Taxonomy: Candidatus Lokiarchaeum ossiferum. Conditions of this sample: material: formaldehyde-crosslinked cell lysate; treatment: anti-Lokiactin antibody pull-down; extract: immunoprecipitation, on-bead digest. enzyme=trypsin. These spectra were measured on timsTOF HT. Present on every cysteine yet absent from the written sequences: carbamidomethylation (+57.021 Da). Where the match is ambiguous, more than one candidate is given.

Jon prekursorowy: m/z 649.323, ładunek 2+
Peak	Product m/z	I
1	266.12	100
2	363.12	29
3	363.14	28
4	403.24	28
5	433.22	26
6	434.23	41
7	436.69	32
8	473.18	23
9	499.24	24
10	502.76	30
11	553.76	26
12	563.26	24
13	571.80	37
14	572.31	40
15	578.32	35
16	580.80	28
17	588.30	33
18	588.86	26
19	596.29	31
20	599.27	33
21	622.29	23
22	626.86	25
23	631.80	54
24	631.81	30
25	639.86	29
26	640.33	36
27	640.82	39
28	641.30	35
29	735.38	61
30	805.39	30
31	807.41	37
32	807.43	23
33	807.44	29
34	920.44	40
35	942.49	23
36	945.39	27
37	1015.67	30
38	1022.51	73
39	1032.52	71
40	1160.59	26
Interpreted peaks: 434.23 = y4; 563.26 = y5 +E; 805.39 = y7 +LE; 1032.52 = y9 +IN; 1160.59 = y10 +Q; 580.80 = y10^2; 266.12 = b2 +HQ; 735.38 = b6; 571.80 = y10-H2O^2; 640.33 = prec-H2O^2; 640.82 = prec-NH3^2
Best candidate: HQINLEESEAK [99%]
Mods: none
Calculated monoisotopic mass: 1296.6310 Da
Matched intensity: 35%
Bonds covered: 5 of 10
Protein: histidine kinase (NEF87_003675, A0ABY6HVF1)
Residues whose order the peaks leave open: I3-N4, L5-E6, S8-K11